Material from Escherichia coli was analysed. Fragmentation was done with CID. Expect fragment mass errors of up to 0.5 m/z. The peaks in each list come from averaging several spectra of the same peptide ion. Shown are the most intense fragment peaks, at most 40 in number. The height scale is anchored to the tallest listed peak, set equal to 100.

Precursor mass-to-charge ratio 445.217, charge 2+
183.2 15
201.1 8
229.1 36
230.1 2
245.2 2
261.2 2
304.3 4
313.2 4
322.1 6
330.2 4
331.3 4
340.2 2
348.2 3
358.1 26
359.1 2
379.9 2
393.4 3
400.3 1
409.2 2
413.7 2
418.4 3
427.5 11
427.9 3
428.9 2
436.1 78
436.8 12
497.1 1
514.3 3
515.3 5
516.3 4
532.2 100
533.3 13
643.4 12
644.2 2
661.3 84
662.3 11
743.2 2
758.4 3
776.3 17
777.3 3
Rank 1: LDEPSSNK
ID confidence: confident
Chemical formula: C36H60N10O16 | Matched intensity: 79% | Bonds covered: 6 of 7 | From protein: 2-oxoglutarate dehydrogenase E1 component (sucA, P0AFG3) | Species: Escherichia coli | Order taken from the database: P4-S5
Peak labels:
* 261.2 = y2
* 348.2 = y3
* 532.2 = y5
* 661.3 = y6
* 776.3 = y7
* 229.1 = b2
* 358.1 = b3
* 743.2 = b7
* 515.3 = y5-NH3
* 758.4 = y7-H2O
* 340.2 = b3-H2O
* 201.1 = a2
* 436.1 = precursor-H2O++
* 359.1 = b3 iso1
* 533.3 = y5 iso1
* 662.3 = y6 iso1
* 777.3 = y7 iso1